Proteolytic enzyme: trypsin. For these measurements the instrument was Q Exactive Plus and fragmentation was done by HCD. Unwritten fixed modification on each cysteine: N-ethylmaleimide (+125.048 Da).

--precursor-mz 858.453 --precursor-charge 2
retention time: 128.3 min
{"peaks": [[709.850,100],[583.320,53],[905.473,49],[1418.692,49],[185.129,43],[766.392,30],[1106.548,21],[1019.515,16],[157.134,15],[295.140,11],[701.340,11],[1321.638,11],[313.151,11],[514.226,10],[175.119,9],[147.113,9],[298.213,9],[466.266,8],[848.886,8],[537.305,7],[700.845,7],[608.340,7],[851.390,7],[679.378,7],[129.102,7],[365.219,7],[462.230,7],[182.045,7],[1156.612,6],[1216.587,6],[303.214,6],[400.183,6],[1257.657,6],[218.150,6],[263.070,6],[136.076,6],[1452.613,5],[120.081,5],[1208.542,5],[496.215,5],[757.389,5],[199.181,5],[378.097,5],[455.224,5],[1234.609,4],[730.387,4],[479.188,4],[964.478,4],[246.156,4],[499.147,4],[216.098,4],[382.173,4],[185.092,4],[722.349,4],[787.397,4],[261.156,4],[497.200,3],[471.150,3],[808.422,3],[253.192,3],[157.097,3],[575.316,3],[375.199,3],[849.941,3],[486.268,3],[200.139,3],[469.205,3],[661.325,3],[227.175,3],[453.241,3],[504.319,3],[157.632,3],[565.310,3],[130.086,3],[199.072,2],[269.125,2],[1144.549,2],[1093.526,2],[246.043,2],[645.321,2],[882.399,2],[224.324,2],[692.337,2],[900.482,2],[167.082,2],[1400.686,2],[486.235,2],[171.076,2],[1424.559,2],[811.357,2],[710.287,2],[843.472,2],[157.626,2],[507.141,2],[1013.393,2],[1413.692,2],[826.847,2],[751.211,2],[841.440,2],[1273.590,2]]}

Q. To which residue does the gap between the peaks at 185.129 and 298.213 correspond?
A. That is a gap of 113.084, so it matches leucine or isoleucine (L/I) (residue mass 113.084).

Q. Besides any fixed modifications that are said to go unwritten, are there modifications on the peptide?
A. No, there is none to report.

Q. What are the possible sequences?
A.
1) ALLPSQSNPEAAATFAK (confidence 0.99)

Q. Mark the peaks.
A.
mz,ion
120.081,F immonium
129.102,y1-H2O+
130.086,y1-NH3+
147.113,y1+
157.097,int(PS-CO)
157.134,a2+
167.082,int(PS-H2O)
185.092,int(PS)
185.129,b2+
199.181,int(LL-CO)
200.139,y2-H2O+
216.098,int(SQ)
218.150,y2+
227.175,int(LL)
295.140,int(PSQ-H2O)
298.213,b3+
313.151,int(PSQ)
365.219,y3+
400.183,int(PSQS)
453.241,y9++
466.266,y4+
514.226,int(PSQSN)
537.305,y5+
608.340,y6+
661.325,y13++
679.378,y7+
700.845,y14-H2O++
701.340,y14-NH3++
709.850,y14++
757.389,y15-H2O++
766.392,y15++
808.422,y8+
849.941,p-NH3++
905.473,y9+
1019.515,y10+
1106.548,y11+
1216.587,y12-H2O+
1234.609,y12+
1321.638,y13+
1400.686,y14-H2O+
1418.692,y14+